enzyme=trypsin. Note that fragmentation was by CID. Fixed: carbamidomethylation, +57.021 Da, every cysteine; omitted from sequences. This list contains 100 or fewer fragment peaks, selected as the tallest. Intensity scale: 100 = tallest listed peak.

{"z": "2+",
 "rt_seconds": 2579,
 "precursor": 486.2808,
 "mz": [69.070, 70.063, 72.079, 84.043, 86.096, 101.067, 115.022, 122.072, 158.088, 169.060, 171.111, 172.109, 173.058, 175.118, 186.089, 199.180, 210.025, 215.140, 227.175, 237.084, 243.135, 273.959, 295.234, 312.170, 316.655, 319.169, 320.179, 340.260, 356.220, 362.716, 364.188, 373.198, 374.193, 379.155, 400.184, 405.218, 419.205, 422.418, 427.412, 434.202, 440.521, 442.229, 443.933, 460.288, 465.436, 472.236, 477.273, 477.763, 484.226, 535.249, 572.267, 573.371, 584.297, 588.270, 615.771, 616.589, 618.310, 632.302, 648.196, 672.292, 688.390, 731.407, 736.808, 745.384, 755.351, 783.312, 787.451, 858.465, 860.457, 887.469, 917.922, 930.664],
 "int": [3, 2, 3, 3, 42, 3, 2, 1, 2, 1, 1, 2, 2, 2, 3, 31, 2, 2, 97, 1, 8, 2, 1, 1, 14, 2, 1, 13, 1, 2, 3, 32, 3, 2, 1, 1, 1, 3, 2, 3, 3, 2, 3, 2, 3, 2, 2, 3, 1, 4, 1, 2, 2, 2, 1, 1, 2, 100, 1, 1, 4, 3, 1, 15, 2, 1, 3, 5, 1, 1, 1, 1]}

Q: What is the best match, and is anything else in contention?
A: {"ILIPTDGSR": 0.99}

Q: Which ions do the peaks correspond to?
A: 70.06 is immonium P | 86.10 is immonium L/I | 173.06 is internal DG | 175.12 is y1 | 199.18 is a2 | 227.18 is b2 | 316.66 is y6++ | 319.17 is y3 | 340.26 is b3 | 364.19 is y7-H2O++ | 373.20 is y7++ | 434.20 is y4 | 477.27 is parent-H2O++ | 477.76 is parent-NH3++ | 535.25 is y5 | 632.30 is y6 | 745.38 is y7 | 858.47 is y8